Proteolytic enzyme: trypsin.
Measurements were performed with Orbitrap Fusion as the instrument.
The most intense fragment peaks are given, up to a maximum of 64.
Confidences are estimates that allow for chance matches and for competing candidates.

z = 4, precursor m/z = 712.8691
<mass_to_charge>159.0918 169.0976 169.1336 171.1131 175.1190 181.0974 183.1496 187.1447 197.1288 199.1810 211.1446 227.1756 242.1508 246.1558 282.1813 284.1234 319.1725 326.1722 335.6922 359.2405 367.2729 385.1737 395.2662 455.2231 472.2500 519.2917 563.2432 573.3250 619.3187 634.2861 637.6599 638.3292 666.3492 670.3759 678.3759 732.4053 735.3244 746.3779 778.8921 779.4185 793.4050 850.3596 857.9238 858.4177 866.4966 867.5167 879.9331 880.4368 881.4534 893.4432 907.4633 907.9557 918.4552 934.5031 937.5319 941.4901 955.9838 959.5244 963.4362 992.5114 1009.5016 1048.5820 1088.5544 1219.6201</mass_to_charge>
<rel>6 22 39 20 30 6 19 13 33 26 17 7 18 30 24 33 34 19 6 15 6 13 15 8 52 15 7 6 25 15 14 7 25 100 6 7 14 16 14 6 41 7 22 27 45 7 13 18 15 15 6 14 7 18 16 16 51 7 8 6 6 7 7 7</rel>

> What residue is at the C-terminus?
Arginine, symbol R.

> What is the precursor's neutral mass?
First m/z − 1.00728, then × 4: 2847.447 Da.

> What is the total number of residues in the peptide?
Residues: 26.

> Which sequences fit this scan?
LPALPGETPTLSDWADHLTTLFPEAR 99%

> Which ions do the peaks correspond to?
175.1190 → y1+
246.1558 → y2+
472.2500 → y4+
619.3187 → y5+
732.4053 → y6+
934.5031 → y8+
778.8921 → y13++
879.9331 → y15++
211.1446 → b2+
282.1813 → b3+
395.2662 → b4+
678.3759 → b7+
455.2231 → y4-NH3+
959.5244 → b10-H2O+
183.1496 → a2+
367.2729 → a4+
284.1234 → internal-PGE
385.1737 → internal-PGET
159.0918 → Imm-W
880.4368 → y15++ 13C
Probable co-eluting peptide: VAALLSGDVDFIAPVPPTDLK/3 at m/z 713.40, with b2+ 171.1131, b3+ 242.1508, y5+ 573.3250, y6+ 670.3759, y8+ 866.4966, y9+ 937.5319, b10+ 941.4901